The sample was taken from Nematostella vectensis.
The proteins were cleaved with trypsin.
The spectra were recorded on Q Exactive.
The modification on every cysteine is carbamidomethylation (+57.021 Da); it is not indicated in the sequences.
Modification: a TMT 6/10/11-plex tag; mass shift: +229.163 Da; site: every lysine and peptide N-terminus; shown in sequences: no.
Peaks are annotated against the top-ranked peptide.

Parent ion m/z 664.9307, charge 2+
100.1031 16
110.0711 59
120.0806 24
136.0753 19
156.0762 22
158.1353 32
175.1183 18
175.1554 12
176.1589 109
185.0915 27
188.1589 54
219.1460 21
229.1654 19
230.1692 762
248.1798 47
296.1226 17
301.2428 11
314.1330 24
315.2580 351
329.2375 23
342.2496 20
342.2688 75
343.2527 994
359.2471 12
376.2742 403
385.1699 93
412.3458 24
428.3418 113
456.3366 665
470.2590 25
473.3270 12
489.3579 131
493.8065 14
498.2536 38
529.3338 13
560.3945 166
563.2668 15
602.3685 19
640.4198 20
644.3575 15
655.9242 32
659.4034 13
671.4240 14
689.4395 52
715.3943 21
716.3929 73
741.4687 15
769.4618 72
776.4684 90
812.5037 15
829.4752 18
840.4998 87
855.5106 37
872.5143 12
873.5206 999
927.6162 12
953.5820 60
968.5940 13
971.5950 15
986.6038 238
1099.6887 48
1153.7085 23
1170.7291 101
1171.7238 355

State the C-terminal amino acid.
It is lysine (K).

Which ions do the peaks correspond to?
- y1 +K, 376.2742
- y2 +I, 489.3579
- y3 +A, 560.3945
- y4 +E, 689.4395
- y5 +S, 776.4684
- y6 +P, 873.5206
- y7 +I, 986.6038
- y7^2+, 493.8065
- b1 +I, 343.2527
- b2 +I, 456.3366
- b4 +PS, 640.4198
- b5 +E, 769.4618
- b6 +A, 840.4998
- b7 +I, 953.5820
- y1-NH3, 359.2471
- y4-H2O, 671.4240
- y6-H2O, 855.5106
- y7-H2O, 968.5940
- a1, 315.2580
- a2, 428.3418
- a5, 741.4687
- a6, 812.5037
- p-H2O^2+, 655.9242
- internal PS, 185.0915
- internal PSE-H2O, 296.1226
- internal PSE, 314.1330
- internal PSEA, 385.1699
- internal PSEAI, 498.2536
- tag ion, 230.1692

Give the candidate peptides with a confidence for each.
IIPSEAIK, secure, 99%